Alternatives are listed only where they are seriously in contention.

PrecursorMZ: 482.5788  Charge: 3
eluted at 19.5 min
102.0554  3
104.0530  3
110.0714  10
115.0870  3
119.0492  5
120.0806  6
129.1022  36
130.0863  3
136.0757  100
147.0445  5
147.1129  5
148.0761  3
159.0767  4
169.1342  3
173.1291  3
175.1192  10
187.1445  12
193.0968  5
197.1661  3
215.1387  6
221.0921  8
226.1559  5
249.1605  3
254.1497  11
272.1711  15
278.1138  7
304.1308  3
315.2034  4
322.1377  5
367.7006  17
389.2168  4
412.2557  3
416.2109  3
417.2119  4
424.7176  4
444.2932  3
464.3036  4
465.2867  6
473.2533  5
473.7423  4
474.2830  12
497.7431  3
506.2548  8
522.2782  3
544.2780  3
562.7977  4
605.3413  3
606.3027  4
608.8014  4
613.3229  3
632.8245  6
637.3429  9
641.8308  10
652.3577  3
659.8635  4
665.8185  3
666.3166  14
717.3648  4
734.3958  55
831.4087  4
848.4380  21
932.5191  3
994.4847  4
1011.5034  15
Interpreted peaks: 136.0757 is imm Y, 734.3958 is y6, 129.1022 is y1-H2O, 848.4380 is y7, 367.7006 is y6++, 1011.5034 is y8, 474.2830 is y4, 187.1445 is internal TI-CO, 641.8308 is y11++, 637.3429 is y5, 221.0921 is b2, 506.2548 is y8++, 278.1138 is internal YN, 632.8245 is y11-H2O++, 215.1387 is internal TI, 193.0968 is a2, 147.1129 is y1, 322.1377 is b3, 994.4847 is y8-NH3, 717.3648 is y6-NH3, 831.4087 is y7-NH3, 562.7977 is y9++, 417.2119 is b4-H2O, 159.0767 is internal GT, 613.3229 is y10++, 130.0863 is y1-NH3, 304.1308 is b3-H2O, 497.7431 is y8-NH3++, 416.2109 is y7-NH3++
Shortlist: {"YGTIYNPYNRGK": 0.99}
Modified residues: none
Chemical formula: C66H96N18O19
Monoisotopic mass: 1444.7099 Da
Error: +3.2 ppm
Share of listed intensity explained: 69%
Backbone bonds with an ion: 9 of 11
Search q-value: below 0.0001
Source protein: Prepilin-type N-terminal cleavage/methylation domain-containing protein (Amuc_1524, B2ULF8)
Organism: Akkermansia muciniphila
Order not shown by the fragments: N9-G11

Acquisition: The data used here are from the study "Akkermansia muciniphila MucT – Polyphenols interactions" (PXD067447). Species of origin: Akkermansia muciniphila ATCC BAA-835. The proteins underwent trypsin digestion. How were the spectra acquired? On Orbitrap Exploris 480, using HCD.